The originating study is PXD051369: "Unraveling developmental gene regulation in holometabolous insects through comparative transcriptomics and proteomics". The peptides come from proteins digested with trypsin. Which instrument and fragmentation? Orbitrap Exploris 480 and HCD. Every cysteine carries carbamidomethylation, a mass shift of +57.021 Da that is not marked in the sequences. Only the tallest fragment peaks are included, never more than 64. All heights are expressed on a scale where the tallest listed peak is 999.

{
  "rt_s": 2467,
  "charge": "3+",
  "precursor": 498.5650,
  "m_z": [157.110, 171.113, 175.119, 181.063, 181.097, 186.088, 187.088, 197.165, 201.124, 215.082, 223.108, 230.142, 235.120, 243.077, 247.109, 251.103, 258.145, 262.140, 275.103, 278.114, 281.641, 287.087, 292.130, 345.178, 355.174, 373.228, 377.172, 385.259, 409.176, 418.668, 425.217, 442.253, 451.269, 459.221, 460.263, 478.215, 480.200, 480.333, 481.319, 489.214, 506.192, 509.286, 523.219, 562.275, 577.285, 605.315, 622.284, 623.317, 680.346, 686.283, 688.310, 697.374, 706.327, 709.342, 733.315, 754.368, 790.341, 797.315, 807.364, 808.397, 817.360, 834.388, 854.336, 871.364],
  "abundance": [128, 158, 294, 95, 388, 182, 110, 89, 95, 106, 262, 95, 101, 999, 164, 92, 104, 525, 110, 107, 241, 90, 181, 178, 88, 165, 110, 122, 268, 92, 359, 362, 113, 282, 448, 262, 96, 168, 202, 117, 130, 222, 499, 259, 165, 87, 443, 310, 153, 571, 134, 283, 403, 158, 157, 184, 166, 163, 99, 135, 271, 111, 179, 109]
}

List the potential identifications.
KMLSYGQYNM[+15.9949]DK
Est. probability: 0.99

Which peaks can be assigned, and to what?
y5	686.283
y2	262.140
y4	523.219
b4	460.263
y5-CH4SO	622.284
b4-H2O	442.253
y4-CH4SO	459.221
y3	409.176
y7-NH3	854.336
y3-CH4SO	345.178
b3	373.228
y6-NH3	797.315
b6	680.346
b7	808.397
y4-NH3	506.192
y7	871.364
y7-CH4SO	807.364
b5-H2O	605.315